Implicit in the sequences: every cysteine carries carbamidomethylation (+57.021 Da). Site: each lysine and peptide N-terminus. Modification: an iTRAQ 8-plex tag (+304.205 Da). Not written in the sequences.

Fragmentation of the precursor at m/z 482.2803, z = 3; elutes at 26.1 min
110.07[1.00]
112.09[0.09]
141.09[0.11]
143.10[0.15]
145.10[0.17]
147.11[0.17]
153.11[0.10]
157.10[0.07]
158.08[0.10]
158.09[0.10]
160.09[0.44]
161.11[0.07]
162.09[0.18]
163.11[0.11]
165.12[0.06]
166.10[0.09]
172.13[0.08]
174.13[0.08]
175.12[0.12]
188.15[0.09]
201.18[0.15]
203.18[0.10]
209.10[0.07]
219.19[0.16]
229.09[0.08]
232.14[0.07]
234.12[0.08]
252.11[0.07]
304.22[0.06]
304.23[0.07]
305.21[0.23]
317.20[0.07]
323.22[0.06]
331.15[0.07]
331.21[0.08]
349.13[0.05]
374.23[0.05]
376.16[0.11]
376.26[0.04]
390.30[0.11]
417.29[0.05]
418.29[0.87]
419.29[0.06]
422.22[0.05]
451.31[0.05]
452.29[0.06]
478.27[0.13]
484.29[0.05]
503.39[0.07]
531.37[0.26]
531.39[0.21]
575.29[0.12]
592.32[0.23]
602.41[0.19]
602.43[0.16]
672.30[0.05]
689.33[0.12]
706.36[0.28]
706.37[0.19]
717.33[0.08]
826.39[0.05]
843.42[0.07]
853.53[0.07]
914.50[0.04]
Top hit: ILAHNNFVGR, near certain
Modified residues: only the fixed ones; Calculated monoisotopic mass: 1443.8253 Da; Error: -4.3 ppm; Intensity explained: 54%; Bonds covered: 9 of 9; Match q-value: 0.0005; Measured neutral mass: 1443.819 Da
Fragment assignments: 175.12 y1 | 232.14 y2 | 331.21 y3 | 478.27 y4 | 592.32 y5 | 706.36 y6 | 843.42 y7 | 422.22 y7 2+ | 418.29 b1 | 531.37 b2 | 602.43 b3 | 853.53 b5 | 484.29 b6 2+ | 158.09 y1-NH3 | 575.29 y5-NH3 | 689.33 y6-NH3 | 826.39 y7-NH3 | 390.30 a1 | 503.39 a2 | 209.10 AH internal | 229.09 NN internal | 252.11 HN internal | 376.16 NNF internal | 110.07 imm H | 112.09 imm R-NH3 | 305.21 intact tag

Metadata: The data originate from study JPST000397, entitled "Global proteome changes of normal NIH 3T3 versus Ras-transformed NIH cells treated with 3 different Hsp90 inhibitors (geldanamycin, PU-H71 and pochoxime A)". The sample was taken from Mus musculus. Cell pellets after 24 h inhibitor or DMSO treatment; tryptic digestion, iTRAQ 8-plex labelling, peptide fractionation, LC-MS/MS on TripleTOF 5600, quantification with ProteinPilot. The sample: material: cultured fibroblast cells; time: 24 h treatment; medium: DMEM with 10% fetal bovine serum; mixed in run: normal NIH-3T3 and Ras-transformed NIH-3T3 cells treated with vehicle (DMSO), geldanamycin, PU-H71 or pochoxime A. The sample was digested using trypsin. Instrument of acquisition: TripleTOF 5600.